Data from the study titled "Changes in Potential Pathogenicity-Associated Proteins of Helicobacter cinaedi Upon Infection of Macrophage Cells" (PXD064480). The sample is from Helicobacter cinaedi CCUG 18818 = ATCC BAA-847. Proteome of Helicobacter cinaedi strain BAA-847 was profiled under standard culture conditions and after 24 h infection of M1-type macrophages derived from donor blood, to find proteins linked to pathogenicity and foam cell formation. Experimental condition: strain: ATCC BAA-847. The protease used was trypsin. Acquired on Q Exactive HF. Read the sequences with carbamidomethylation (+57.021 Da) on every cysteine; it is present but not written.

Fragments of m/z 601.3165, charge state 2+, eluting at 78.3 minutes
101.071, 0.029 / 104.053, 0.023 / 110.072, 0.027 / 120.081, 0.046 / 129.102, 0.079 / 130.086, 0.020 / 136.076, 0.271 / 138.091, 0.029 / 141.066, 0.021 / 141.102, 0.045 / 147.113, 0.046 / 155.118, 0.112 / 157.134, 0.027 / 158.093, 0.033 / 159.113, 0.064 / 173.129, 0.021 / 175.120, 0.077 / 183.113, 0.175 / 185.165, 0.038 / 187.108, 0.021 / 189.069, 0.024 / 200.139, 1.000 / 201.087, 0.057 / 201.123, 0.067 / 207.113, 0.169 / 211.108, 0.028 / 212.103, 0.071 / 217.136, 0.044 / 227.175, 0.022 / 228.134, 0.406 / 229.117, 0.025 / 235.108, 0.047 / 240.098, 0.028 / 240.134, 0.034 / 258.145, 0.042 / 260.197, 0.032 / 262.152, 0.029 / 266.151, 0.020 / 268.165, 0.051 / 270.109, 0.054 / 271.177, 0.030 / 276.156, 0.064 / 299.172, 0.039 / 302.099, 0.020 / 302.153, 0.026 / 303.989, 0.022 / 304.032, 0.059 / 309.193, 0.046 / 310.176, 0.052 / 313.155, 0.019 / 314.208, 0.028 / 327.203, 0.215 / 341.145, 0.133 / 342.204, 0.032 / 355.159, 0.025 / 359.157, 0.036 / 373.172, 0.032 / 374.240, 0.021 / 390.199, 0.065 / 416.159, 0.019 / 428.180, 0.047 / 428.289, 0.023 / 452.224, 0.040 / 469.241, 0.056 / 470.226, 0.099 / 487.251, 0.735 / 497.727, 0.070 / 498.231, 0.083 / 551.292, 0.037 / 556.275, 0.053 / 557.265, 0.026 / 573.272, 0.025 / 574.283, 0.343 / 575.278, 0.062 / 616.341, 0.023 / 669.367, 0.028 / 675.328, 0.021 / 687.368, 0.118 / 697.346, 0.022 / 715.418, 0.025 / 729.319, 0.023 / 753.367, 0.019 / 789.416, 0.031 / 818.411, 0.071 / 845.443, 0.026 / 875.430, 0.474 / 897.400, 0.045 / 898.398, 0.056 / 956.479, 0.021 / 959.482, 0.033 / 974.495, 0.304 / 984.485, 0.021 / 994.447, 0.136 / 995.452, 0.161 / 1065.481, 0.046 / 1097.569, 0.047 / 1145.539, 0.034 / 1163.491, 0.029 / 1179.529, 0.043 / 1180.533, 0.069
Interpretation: NLVGMLSPNEK
Confidence in the match: 99%
Calculated monoisotopic mass: 1200.6173 Da
Precursor mass error: +1.0 ppm
Explained intensity: 61%
From protein: Serine protease Do (htrA, A0AAI8QHA8)
Organism: Helicobacter cinaedi
Order taken from the database: N1-L2
Peak assignments: 147.113: y1, 276.156: y2, 390.199: y3, 487.251: y4, 574.283: y5, 687.368: y6, 818.411: y7, 875.430: y8, 974.495: y9, 228.134: b2, 327.203: b3, 129.102: y1-18, 130.086: y1-17, 258.145: y2-18, 373.172: y3-17, 469.241: y4-18, 470.226: y4-17, 556.275: y5-18, 211.108: b2-17, 309.193: b3-18, 310.176: b3-17, 200.139: a2, 173.129: internal-LS-28, 183.113: internal-LS-18, 189.069: internal-GM, 201.123: internal-LS, 212.103: internal-PN, 302.153: internal-GML, 341.145: internal-PNE, 428.180: internal-SPNE, 104.053: M immonium